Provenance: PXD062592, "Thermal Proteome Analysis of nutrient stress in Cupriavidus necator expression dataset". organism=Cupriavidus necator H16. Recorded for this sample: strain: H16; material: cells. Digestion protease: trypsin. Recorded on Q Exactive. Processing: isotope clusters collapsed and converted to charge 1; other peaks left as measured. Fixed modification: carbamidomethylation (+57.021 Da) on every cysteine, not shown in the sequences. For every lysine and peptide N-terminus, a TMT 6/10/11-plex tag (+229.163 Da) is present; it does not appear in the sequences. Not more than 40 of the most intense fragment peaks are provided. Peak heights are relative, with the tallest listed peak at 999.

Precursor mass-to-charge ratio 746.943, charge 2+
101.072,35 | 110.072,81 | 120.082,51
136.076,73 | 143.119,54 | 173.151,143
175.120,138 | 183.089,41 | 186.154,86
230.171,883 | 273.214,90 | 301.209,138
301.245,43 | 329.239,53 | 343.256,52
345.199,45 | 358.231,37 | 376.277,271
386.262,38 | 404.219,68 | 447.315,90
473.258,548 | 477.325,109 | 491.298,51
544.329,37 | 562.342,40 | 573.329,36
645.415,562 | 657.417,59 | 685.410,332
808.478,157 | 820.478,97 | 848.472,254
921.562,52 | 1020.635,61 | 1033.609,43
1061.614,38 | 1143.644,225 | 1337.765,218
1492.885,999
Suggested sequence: AGDVLYPATK
Confidence: 0.99
Calculated mass: 1491.8703 Da
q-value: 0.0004
From protein: SDR family oxidoreductase (H16_B0062, Q0K556)
Position in protein: 162-171
Order not fixed by the main ion series: P7-A8
Peaks accounted for: imm Y = 136.08 | cleaved tag = 230.17 | a1 = 273.21 | b1 = 301.21 | b2 = 358.23 | y1 = 376.28 | b3 = 473.26 | y2 = 477.33 | y4 = 645.42 | a5 = 657.42 | b5 = 685.41 | y5 = 808.48 | a6 = 820.48 | b6 = 848.47 | y6 = 921.56 | y7 = 1020.64 | p = 1492.89